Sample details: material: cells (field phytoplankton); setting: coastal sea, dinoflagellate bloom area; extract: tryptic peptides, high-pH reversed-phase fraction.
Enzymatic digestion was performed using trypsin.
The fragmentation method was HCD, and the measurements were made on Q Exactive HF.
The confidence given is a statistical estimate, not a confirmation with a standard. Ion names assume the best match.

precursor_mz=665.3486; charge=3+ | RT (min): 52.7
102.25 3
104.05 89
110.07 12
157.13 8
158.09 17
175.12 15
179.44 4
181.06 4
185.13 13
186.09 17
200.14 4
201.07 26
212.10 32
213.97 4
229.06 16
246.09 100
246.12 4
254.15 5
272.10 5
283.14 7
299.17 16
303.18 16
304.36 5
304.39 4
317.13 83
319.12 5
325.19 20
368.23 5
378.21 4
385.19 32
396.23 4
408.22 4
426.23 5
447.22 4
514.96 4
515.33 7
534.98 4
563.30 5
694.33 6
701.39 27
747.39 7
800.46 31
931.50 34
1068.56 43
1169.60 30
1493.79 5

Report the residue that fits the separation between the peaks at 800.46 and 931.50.
Observed difference: 131.04. Matching residue: methionine (M). Residue mass: 131.04.

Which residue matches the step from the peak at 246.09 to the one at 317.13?
The gap equals 71.04 and corresponds to alanine (A), which has a residue mass of 71.04.

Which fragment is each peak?
- 175.12: y1 +R
- 303.18: y3 +GA
- 515.33: y5 +LV
- 701.39: y7 +GE
- 800.46: y8 +V
- 931.50: y9 +M
- 1068.56: y10 +H
- 1169.60: y11 +T
- 1493.79: y14 +PNL
- 747.39: y14^2+
- 246.09: b2 +MN
- 317.13: b3 +A
- 158.09: y1-NH3
- 229.06: b2-NH3
- 694.33: b7-H2O
- 157.13: int(AI-CO)
- 185.13: int(AI)
- 186.09: int(NA)
- 212.10: int(PN)
- 283.14: int(APN)
- 299.17: int(NAI)
- 325.19: int(PNL)
- 426.23: int(PNLT)
- 104.05: Imm-M
- 110.07: Imm-H

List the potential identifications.
MNAIAPNLTHMVGELVGAR
P(correct): 0.99
Competing matches: none in contention

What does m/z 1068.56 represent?
Identity of m/z 1068.56: y10 - the last 10 residues (HMVGELVGAR), charge 1+.

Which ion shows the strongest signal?
The ion b2 accounts for m/z 246.09: the first 2 residues (MN), charge 1+.

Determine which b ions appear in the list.
b2 and b3.